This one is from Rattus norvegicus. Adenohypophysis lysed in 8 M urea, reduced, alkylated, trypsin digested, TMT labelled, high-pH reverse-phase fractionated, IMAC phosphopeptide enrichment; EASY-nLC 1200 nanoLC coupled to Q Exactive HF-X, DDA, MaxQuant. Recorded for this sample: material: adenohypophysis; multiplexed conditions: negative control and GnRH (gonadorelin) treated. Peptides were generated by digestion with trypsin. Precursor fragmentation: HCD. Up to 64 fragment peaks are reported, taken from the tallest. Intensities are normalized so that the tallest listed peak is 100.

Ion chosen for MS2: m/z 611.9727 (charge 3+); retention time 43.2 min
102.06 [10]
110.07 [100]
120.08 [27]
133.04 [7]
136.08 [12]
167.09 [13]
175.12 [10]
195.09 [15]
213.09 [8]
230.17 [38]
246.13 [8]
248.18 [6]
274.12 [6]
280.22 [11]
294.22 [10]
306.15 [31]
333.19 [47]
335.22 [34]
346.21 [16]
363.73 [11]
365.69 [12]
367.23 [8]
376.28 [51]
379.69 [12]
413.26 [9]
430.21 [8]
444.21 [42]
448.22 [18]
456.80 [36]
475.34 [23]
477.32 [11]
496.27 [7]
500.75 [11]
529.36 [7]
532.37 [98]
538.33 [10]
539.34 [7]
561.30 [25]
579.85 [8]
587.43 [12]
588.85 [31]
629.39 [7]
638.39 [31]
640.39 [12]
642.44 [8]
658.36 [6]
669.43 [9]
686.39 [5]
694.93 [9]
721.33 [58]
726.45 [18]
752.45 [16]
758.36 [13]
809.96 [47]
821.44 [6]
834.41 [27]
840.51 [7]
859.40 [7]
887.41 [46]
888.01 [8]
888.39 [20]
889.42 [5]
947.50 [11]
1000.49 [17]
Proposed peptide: (+229.16)-HEDFELLC(+57.02)LDGTR
Confidence: 99%
Modified residues: a TMT 6/10/11-plex tag on the N-terminus and carbamidomethylation on C8; Formula: C76[13C]4H125N20[15N]O26S; Monoisotopic mass: 1832.8930 Da; Precursor mass error: +1.8 ppm; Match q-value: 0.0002; Measured neutral mass: 1832.896 Da; Order not fixed by the main ion series: G11-T12
Assignments:
102.06 [10] E immonium
110.07 [100] H immonium
120.08 [27] F immonium
133.04 [7] C(cam) immonium
136.08 [12] n/a
167.09 [13] n/a
175.12 [10] y1
195.09 [15] n/a
213.09 [8] n/a
230.17 [38] intact tag
246.13 [8] LC(+57.02)-CO internal
248.18 [6] n/a
274.12 [6] LC(+57.02) internal
280.22 [11] n/a
294.22 [10] n/a
306.15 [31] b3++
333.19 [47] y3
335.22 [34] n/a
346.21 [16] n/a
363.73 [11] n/a
365.69 [12] n/a
367.23 [8] b1
376.28 [51] n/a
379.69 [12] b4++
413.26 [9] n/a
430.21 [8] n/a
444.21 [42] b5++
448.22 [18] y4
456.80 [36] n/a
475.34 [23] n/a
477.32 [11] n/a
496.27 [7] b2
500.75 [11] b6++
529.36 [7] n/a
532.37 [98] n/a
538.33 [10] n/a
539.34 [7] n/a
561.30 [25] y5
579.85 [8] n/a
587.43 [12] n/a
588.85 [31] n/a
629.39 [7] n/a
638.39 [31] n/a
640.39 [12] n/a
642.44 [8] n/a
658.36 [6] n/a
669.43 [9] n/a
686.39 [5] n/a
694.93 [9] n/a
721.33 [58] y6
726.45 [18] n/a
752.45 [16] n/a
758.36 [13] b4
809.96 [47] n/a
821.44 [6] n/a
834.41 [27] y7
840.51 [7] n/a
859.40 [7] n/a
887.41 [46] b5
888.01 [8] n/a
888.39 [20] n/a
889.42 [5] n/a
947.50 [11] y8
1000.49 [17] b6